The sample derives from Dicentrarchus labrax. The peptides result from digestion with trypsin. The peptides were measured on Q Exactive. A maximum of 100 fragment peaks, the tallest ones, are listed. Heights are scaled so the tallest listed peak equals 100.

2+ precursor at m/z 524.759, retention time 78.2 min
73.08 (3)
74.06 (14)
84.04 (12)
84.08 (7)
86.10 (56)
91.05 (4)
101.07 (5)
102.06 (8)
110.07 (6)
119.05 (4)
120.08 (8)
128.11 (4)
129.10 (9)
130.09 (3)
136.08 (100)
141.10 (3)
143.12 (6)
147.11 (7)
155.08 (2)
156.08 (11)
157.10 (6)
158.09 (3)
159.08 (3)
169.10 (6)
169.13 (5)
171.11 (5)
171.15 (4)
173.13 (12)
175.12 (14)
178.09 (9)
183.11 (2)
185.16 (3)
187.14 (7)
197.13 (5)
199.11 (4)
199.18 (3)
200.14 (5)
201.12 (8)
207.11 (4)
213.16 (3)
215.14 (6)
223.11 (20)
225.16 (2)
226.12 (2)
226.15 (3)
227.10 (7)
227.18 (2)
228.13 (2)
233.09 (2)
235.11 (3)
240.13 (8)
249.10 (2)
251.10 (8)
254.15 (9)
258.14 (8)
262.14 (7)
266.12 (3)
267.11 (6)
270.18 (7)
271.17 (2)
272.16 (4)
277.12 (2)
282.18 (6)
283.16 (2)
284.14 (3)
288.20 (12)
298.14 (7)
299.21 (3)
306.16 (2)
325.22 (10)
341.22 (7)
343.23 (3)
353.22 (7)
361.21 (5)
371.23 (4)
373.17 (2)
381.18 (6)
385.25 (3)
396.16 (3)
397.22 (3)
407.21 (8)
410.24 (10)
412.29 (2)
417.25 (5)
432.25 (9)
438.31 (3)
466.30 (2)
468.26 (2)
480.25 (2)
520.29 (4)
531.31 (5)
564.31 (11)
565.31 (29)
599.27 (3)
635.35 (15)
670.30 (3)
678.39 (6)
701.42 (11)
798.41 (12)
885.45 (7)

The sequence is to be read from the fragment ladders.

Neutral mass 1047.503 Da (precursor m/z 524.759, 2+).

y series, C-terminal end first, starting from the mass of water plus a proton (19.018):
y1 175.12: +156.10 = R
y2 288.20: +113.08 = L/I
y3 417.25: +129.05 = E
y4 564.31: +147.06 = F
y5 635.35: +71.04 = A
y6 798.41: +163.06 = Y
y7 885.45: +87.04 = S
Taking the last y ion from MH+ leaves 163.06 = Y

The assignment is YSYAFELR, and calculation gives its mass as 1047.503 Da. The ladders do not distinguish L from I.

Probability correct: 0.99
Annotated peaks: 136.08 [imm Y] | 86.10 [imm L/I] | 223.11 [a2] | 635.35 [y5] | 175.12 [y1] | 288.20 [y2] | 798.41 [y6] | 84.04 [imm E-H2O] | 564.31 [y4] | 102.06 [imm E] | 120.08 [imm F] | 251.10 [b2] | 885.45 [y7] | 417.25 [y3] | 158.09 [y1-NH3] | 396.16 [b3-H2O] | 233.09 [b2-H2O] | 271.17 [y2-NH3]